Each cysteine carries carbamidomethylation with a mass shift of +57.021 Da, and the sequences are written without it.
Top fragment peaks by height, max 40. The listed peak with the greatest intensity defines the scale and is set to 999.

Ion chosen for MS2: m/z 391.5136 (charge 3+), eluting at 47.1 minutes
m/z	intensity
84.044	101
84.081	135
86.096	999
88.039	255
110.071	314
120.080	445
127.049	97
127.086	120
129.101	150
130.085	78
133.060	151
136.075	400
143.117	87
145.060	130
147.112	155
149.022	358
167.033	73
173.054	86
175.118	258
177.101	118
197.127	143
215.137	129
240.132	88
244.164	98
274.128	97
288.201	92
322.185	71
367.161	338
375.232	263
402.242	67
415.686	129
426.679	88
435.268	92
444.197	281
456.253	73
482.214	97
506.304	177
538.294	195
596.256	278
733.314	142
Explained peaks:
175.118 → y1
482.214 → y3
596.256 → y4
733.314 → y5
367.161 → y5²⁺
415.686 → y6²⁺
444.197 → y7²⁺
173.054 → b2
88.039 → a1
145.060 → a2
86.096 → imm(L/I)
110.071 → imm(H)
120.080 → imm(F)
Putative peptide: DGLGPHNFCR
Certainty: 99%
Also possible: nothing close
Mods: only the fixed ones
Monoisotopic mass: 1171.5193 Da
Precursor mass error: -0.3 ppm
Matched intensity: 50%
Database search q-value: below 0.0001
Measured neutral mass: 1171.519 Da

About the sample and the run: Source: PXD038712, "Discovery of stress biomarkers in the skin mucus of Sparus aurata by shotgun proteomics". The sample is from Sparus aurata. Sample details: material: skin mucus; treatment: hypoxia. The peptides result from digestion with trypsin. Recorded on Q Exactive.